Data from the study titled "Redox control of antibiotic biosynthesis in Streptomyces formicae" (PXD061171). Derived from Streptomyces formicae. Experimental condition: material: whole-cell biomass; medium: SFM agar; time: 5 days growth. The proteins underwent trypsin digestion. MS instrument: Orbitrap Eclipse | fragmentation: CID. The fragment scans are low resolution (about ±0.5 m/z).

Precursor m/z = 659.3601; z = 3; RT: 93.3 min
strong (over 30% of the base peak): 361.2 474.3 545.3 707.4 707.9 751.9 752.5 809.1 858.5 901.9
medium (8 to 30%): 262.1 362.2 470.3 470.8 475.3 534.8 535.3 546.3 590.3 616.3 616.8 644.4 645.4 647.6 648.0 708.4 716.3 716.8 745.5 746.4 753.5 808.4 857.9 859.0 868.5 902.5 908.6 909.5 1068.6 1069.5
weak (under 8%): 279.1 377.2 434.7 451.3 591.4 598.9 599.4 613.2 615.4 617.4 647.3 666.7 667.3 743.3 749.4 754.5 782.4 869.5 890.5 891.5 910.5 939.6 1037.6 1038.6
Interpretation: [TMTpro]-TALYDAEYTVALVSR, probability 99%
Modified residues: a TMTpro tag on the N-terminus; Calculated mass: 1975.0587 Da; Error: -0.1 ppm; Bond coverage: 11 of 14; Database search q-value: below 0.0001; Protein match: Diaminopimelate decarboxylase (lysA, A0A291QFJ8); Location: 361-375; Protein's organism: Streptomyces formicae; Order taken from the database: T1-L3, Y4-D5
Ions assigned: 262.1 y2; 361.2 y3; 474.3 y4; 545.3 y5; 644.4 y6; 745.5 y7; 908.6 y8; 1037.6 y9; 590.3 b3; 868.5 b5; 939.6 b6; 470.3 b6²⁺; 1068.6 b7; 534.8 b7²⁺; 616.8 b8²⁺; 666.7 b9²⁺; 716.8 b10²⁺; 751.9 b11²⁺; 808.4 b12²⁺; 858.5 b13²⁺; 901.9 b14²⁺; 890.5 y8-H2O; 891.5 y8-NH3; 707.4 b10-H2O²⁺; 362.2 y3 13C; 475.3 y4 13C; 591.4 b3 13C; 746.4 y7 13C; 869.5 b5 13C; 909.5 y8 13C